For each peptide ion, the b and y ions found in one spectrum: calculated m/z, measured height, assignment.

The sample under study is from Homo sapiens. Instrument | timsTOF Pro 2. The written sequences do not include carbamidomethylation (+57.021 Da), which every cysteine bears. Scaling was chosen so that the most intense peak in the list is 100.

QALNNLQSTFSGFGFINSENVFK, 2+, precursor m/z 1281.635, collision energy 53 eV
- Masse 313.187, Int. 66 b3
- Masse 393.250, Int. 54 y3
- Masse 427.230, Int. 100 b4
- Masse 507.293, Int. 61 y4
- Masse 541.273, Int. 60 b5
- Masse 636.335, Int. 40 y5
- Masse 654.357, Int. 60 b6
- Masse 723.367, Int. 51 y6
- Masse 782.416, Int. 65 b7
- Masse 837.410, Int. 94 y7
- Masse 869.448, Int. 51 b8
- Masse 950.494, Int. 85 y8
- Masse 970.495, Int. 49 b9
- Masse 1097.563, Int. 50 y9
- Masse 1117.564, Int. 17 b10
- Masse 1154.584, Int. 79 y10
- Masse 1204.596, Int. 99 b11
- Masse 1261.617, Int. 49 b12
- Masse 1301.652, Int. 21 y11
- Masse 1358.674, Int. 66 y12
- Masse 1408.686, Int. 43 b13
- Masse 1445.706, Int. 21 y13
- Masse 1592.774, Int. 39 y14

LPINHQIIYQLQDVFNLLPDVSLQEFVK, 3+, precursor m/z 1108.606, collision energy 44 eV
- Masse 393.250, Int. 45 y3
- Masse 522.292, Int. 55 y4
- Masse 581.311, Int. 59 y10^2+
- Masse 650.351, Int. 37 y5
- Masse 703.389, Int. 31 b6
- Masse 763.435, Int. 33 y6
- Masse 816.473, Int. 59 b7
- Masse 838.462, Int. 66 b14^2+
- Masse 850.467, Int. 28 y7
- Masse 911.996, Int. 59 b15^2+
- Masse 949.535, Int. 18 y8
- Masse 969.018, Int. 57 b16^2+
- Masse 1025.560, Int. 46 b17^2+
- Masse 1082.102, Int. 97 b18^2+
- Masse 1130.628, Int. 56 b19^2+
- Masse 1161.615, Int. 100 y10
- Masse 1220.679, Int. 32 b10
- Masse 1274.699, Int. 11 y11
- Masse 1461.821, Int. 25 b12
- Masse 1501.826, Int. 50 y13
- Masse 1675.917, Int. 14 b14

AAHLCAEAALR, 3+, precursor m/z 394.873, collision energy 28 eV
- Masse 280.140, Int. 44 b3
- Masse 288.203, Int. 18 y2
- Masse 312.650, Int. 32 b6^2+
- Masse 359.240, Int. 67 y3
- Masse 393.224, Int. 11 b4
- Masse 430.277, Int. 100 y4
- Masse 553.255, Int. 14 b5
- Masse 559.320, Int. 39 y5
- Masse 624.292, Int. 48 b6
- Masse 630.357, Int. 33 y6
- Masse 753.335, Int. 36 b7
- Masse 790.388, Int. 14 y7
- Masse 903.472, Int. 26 y8

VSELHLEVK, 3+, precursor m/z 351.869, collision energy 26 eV
- Masse 246.181, Int. 67 y2
- Masse 313.187, Int. 100 y5^2+
- Masse 375.224, Int. 74 y3
- Masse 477.766, Int. 56 y8^2+
- Masse 488.308, Int. 65 y4
- Masse 566.293, Int. 61 b5
- Masse 625.367, Int. 73 y5
- Masse 679.377, Int. 54 b6
- Masse 738.451, Int. 65 y6
- Masse 808.420, Int. 44 b7
- Masse 867.493, Int. 44 y7

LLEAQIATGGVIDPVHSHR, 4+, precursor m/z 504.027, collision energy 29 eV
- Masse 268.638, Int. 6 y4^2+
- Masse 312.178, Int. 3 y2
- Masse 318.172, Int. 5 y5^2+
- Masse 356.218, Int. 6 b3
- Masse 366.699, Int. 25 y6^2+
- Masse 399.210, Int. 17 y3
- Masse 424.212, Int. 3 y7^2+
- Masse 427.255, Int. 10 b4
- Masse 480.754, Int. 4 y8^2+
- Masse 530.288, Int. 4 y9^2+
- Masse 536.269, Int. 25 y4
- Masse 555.314, Int. 5 b5
- Masse 558.799, Int. 5 y10^2+
- Masse 587.310, Int. 8 y11^2+
- Masse 635.337, Int. 7 y5
- Masse 637.834, Int. 16 y12^2+
- Masse 668.398, Int. 14 b6
- Masse 673.352, Int. 19 y13^2+
- Masse 729.894, Int. 4 y14^2+
- Masse 732.390, Int. 100 y6
- Masse 739.435, Int. 7 b7
- Masse 829.442, Int. 3 y16^2+
- Masse 840.483, Int. 1 b8
- Masse 847.417, Int. 26 y7
- Masse 897.504, Int. 2 b9
- Masse 954.525, Int. 2 b10
- Masse 960.501, Int. 12 y8
- Masse 1059.569, Int. 4 y9
- Masse 1116.591, Int. 2 y10
- Masse 1173.612, Int. 1 y11
- Masse 1274.660, Int. 1 y12

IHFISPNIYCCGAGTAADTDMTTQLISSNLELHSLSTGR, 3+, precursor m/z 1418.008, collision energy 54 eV
- Masse 511.303, Int. 90 b4
- Masse 598.335, Int. 63 b5
- Masse 870.479, Int. 69 y8
- Masse 1152.579, Int. 82 y21^2+
- Masse 1249.543, Int. 13 b23^2+
- Masse 1313.681, Int. 61 y12
- Masse 1360.164, Int. 13 y26^2+
- Masse 1395.682, Int. 13 y27^2+
- Masse 1400.713, Int. 100 y13

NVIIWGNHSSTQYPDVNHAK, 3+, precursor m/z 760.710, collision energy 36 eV
- Masse 214.119, Int. 2 b2
- Masse 327.203, Int. 21 b3
- Masse 342.177, Int. 4 y6^2+
- Masse 355.209, Int. 5 y3
- Masse 390.704, Int. 9 y7^2+
- Masse 440.287, Int. 24 b4
- Masse 469.252, Int. 7 y4
- Masse 472.235, Int. 4 y8^2+
- Masse 511.264, Int. 7 b9^2+
- Masse 536.265, Int. 7 y9^2+
- Masse 554.780, Int. 2 b10^2+
- Masse 568.320, Int. 16 y5
- Masse 586.788, Int. 5 y10^2+
- Masse 605.304, Int. 5 b11^2+
- Masse 626.366, Int. 10 b5
- Masse 630.304, Int. 3 y11^2+
- Masse 669.333, Int. 6 b12^2+
- Masse 673.820, Int. 4 y12^2+
- Masse 683.347, Int. 14 y6
- Masse 683.388, Int. 4 b6
- Masse 742.350, Int. 8 y13^2+
- Masse 750.865, Int. 4 b13^2+
- Masse 780.400, Int. 100 y7
- Masse 797.430, Int. 4 b7
- Masse 799.371, Int. 4 y14^2+
- Masse 799.392, Int. 5 b14^2+
- Masse 827.882, Int. 45 y15^2+
- Masse 856.905, Int. 4 b15^2+
- Masse 920.922, Int. 76 y16^2+
- Masse 934.489, Int. 3 b8
- Masse 943.463, Int. 21 y8
- Masse 963.461, Int. 3 b17^2+
- Masse 977.464, Int. 90 y17^2+
- Masse 1021.521, Int. 3 b9
- Masse 1031.990, Int. 2 b18^2+
- Masse 1034.006, Int. 72 y18^2+
- Masse 1067.509, Int. 3 b19^2+
- Masse 1071.522, Int. 4 y9
- Masse 1083.540, Int. 9 y19^2+
- Masse 1108.553, Int. 3 b10
- Masse 1172.569, Int. 2 y10
- Masse 1209.601, Int. 7 b11
- Masse 1259.601, Int. 6 y11
- Masse 1337.660, Int. 4 b12
- Masse 1346.634, Int. 1 y12
- Masse 1483.692, Int. 2 y13
- Masse 1500.723, Int. 2 b13

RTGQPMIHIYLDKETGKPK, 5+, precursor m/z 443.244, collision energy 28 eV
- Masse 315.178, Int. 48 b3
- Masse 429.282, Int. 68 y4
- Masse 443.236, Int. 100 b4
- Masse 508.293, Int. 72 y9^2+
- Masse 530.330, Int. 37 y5
- Masse 589.824, Int. 74 y10^2+
- Masse 646.366, Int. 99 y11^2+
- Masse 659.372, Int. 17 y6
- Masse 714.896, Int. 65 y12^2+
- Masse 771.438, Int. 73 y13^2+
- Masse 787.467, Int. 15 y7
- Masse 885.485, Int. 18 y15^2+
- Masse 902.494, Int. 35 y8
- Masse 1015.578, Int. 63 y9
- Masse 1178.642, Int. 15 y10

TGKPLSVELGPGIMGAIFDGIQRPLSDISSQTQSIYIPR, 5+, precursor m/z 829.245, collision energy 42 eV
- Masse 272.172, Int. 65 y2
- Masse 384.224, Int. 35 b4
- Masse 463.271, Int. 50 b9^2+
- Masse 497.308, Int. 54 b5
- Masse 548.319, Int. 57 y4
- Masse 661.403, Int. 45 y5
- Masse 683.409, Int. 65 b7
- Masse 748.435, Int. 30 y6
- Masse 754.911, Int. 100 b16^2+
- Masse 812.451, Int. 34 b8
- Masse 876.494, Int. 46 y7
- Masse 884.987, Int. 56 b18^2+
- Masse 925.535, Int. 23 b9
- Masse 977.541, Int. 33 y8
- Masse 982.557, Int. 36 b10
- Masse 1101.598, Int. 38 y19^2+
- Masse 1130.108, Int. 64 y20^2+
- Masse 1274.701, Int. 28 b25^2+
- Masse 1475.789, Int. 32 b29^2+